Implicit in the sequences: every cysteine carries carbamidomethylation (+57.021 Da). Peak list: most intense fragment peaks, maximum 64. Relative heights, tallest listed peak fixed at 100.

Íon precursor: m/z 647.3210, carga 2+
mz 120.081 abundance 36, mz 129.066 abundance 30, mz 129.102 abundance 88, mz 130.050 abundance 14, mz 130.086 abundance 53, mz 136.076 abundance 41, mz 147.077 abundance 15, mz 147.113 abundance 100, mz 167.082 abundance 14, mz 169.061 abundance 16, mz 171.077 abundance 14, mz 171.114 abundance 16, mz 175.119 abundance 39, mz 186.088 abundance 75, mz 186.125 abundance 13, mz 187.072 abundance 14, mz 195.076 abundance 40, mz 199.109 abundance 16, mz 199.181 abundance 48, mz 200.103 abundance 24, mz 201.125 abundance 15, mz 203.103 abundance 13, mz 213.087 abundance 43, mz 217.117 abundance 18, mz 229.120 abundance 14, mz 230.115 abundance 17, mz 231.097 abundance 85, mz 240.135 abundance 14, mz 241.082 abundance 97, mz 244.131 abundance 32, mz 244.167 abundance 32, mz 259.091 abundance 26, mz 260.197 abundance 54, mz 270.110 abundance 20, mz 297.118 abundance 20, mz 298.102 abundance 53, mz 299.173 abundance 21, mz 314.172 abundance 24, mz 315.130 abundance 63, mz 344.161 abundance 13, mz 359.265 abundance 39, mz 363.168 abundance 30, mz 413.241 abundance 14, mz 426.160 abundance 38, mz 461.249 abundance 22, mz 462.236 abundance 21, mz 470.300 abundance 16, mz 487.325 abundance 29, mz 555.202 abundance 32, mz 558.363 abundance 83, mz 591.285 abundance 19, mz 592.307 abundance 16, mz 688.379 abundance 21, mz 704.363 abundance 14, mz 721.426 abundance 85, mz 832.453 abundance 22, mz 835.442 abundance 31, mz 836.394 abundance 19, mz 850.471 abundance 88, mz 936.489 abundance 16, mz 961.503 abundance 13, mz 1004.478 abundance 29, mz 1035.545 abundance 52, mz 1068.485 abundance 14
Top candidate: EEGQEYAQVIK
How sure: very strong
PTMs: none | Elemental formula: C56H88N14O21 | Monoisotopic mass: 1292.6248 Da | Precursor mass error: +2.0 ppm | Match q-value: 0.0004 | Observed mass: 1292.627 Da | Order taken from the database: G3-Q4
Fragment annotation: 129.102: y1-H2O, 130.086: y1-NH3, 136.076: immonium Y, 147.113: y1, 169.061: int(EG-H2O), 186.088: int(GQ), 187.072: int(EG), 200.103: int(AQ), 231.097: a2, 241.082: b2-H2O, 259.091: b2, 260.197: y2, 297.118: int(EGQ-H2O), 298.102: b3-H2O, 299.173: int(AQV), 315.130: int(EGQ), 359.265: y3, 363.168: int(YAQ), 426.160: b4-H2O, 462.236: int(YAQV), 470.300: y4-NH3, 487.325: y4, 555.202: b5-H2O, 558.363: y5, 721.426: y6, 832.453: y7-H2O, 850.471: y7, 961.503: y8-NH3, 1035.545: y9

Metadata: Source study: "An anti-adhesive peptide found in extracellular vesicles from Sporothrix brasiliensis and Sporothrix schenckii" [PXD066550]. Source species: Sporothrix sp. Digestion: trypsin. The instrument in this experiment was Orbitrap Exploris 480; ions were fragmented by HCD.